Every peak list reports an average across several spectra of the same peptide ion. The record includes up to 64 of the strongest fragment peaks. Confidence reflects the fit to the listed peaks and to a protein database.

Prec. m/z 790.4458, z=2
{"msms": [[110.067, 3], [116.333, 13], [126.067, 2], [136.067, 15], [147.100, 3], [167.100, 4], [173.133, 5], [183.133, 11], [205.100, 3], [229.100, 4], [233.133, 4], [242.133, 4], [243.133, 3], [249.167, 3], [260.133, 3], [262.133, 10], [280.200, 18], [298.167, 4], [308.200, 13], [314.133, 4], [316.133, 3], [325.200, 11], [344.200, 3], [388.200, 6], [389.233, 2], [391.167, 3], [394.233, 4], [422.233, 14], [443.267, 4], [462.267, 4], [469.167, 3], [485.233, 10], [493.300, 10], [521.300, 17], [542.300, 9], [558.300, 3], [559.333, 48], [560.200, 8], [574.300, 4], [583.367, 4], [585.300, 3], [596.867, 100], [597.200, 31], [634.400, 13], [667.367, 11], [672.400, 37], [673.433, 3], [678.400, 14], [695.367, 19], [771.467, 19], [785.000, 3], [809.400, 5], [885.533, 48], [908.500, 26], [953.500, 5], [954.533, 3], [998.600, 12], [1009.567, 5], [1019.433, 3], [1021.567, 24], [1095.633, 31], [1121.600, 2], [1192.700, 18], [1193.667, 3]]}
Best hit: Q[Gln->pyro-Glu]IYPPINVLPSLSR [0.99]
Formula: C74H118N18O20; Theoretical neutral mass: 1578.8770 Da; Share of listed intensity explained: 67%; Cleavages seen: 9 of 13; Taxon: Rattus norvegicus
Peak assignments:
ion	m/z
internal-PPI	308.200
b3	388.200
internal-PPIN	422.233
y8(2+)	443.267
y4	462.267
b4	485.233
internal-PPINV	521.300
y5-NH3	542.300
y5	559.333
y11(2+)	596.867
internal-PPINVL	634.400
y6	672.400
y12(2+)	678.400
b6	695.367
y7	771.467
b7	809.400
y8	885.533
b8	908.500
y9	998.600
b9	1021.567
y10	1095.633
y11	1192.700

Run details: The sample was prepared from Rattus norvegicus. Tandem mass spectra were obtained by CID.